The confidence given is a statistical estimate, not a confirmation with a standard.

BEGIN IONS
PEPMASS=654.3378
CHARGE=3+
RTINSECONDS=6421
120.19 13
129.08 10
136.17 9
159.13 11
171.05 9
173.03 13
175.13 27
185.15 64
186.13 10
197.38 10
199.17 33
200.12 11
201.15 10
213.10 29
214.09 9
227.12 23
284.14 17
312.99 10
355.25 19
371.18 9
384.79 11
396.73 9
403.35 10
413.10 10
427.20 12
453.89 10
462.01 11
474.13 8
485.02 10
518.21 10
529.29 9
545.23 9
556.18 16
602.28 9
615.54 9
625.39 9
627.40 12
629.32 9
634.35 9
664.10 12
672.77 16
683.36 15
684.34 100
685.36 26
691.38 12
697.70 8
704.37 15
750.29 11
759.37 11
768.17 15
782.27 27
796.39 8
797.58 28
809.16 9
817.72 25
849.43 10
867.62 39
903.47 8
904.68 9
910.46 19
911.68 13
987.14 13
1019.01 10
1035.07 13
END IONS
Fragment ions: 120.19 (F immonium); 136.17 (Y immonium); 175.13 (y1); 185.15 (a2); 213.10 (b2); 284.14 (b3); 529.29 (y9^2); 556.18 (y4); 627.40 (y5); 684.34 (y6); 685.36 (y6 13C); 910.46 (y8)
Sequence: VIAPDFNFM(+15.99)LIGAAFYR, secure, 99%
Calculated monoisotopic mass: 1959.9917 Da
Precursor error: -0.1 ppm
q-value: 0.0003
Source protein: SnoaL-like domain-containing protein (MSMEG_0636, A0QQ58)
Taxon: Mycolicibacterium smegmatis

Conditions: The sample originates from Mycolicibacterium smegmatis. Sample details: material: whole cells; medium: Middlebrook 7H9; time: mid-exponential phase (OD600 0.8); genotype: nagA deletion mutant. The digest was prepared with trypsin. Acquired on Orbitrap Fusion. Fragment m/z values are accurate only to about 0.5.